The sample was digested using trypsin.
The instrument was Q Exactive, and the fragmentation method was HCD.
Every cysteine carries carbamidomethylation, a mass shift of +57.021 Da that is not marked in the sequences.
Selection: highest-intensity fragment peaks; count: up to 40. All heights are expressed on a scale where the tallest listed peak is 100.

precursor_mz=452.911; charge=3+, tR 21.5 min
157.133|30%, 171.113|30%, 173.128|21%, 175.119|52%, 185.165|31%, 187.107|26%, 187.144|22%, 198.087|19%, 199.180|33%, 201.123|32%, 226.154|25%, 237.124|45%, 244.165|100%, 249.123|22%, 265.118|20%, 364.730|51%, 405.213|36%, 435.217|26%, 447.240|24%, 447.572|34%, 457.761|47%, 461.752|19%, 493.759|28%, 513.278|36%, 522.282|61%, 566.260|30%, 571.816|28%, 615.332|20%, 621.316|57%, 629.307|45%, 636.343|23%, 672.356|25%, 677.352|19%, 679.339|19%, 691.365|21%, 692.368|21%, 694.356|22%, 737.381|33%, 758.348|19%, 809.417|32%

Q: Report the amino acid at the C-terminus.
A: It is lysine (K).

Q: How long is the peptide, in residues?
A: Length: 12 residues.

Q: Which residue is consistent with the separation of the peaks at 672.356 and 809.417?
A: Observed 137.061, residue mass 137.059, matched to histidine (H).

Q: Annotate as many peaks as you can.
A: [(244.165, "y2"), (187.107, "y3++"), (672.356, "y6"), (809.417, "y7"), (405.213, "y7++"), (461.752, "y8++"), (171.113, "b2"), (226.154, "y2-H2O"), (447.240, "p-NH3+++"), (447.572, "p-NH3+++ isotope")]

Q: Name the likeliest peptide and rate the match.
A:
* GLTYLHEGLEPK (secure)

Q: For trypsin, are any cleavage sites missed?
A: Missed sites: 0.

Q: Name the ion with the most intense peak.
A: The peak at m/z 244.165 comes from y2, that is, the last 2 residues (PK), charge 1+.

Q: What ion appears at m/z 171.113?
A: You are looking at b2 at m/z 171.113, which corresponds to the first 2 residues (GL), charge 1+.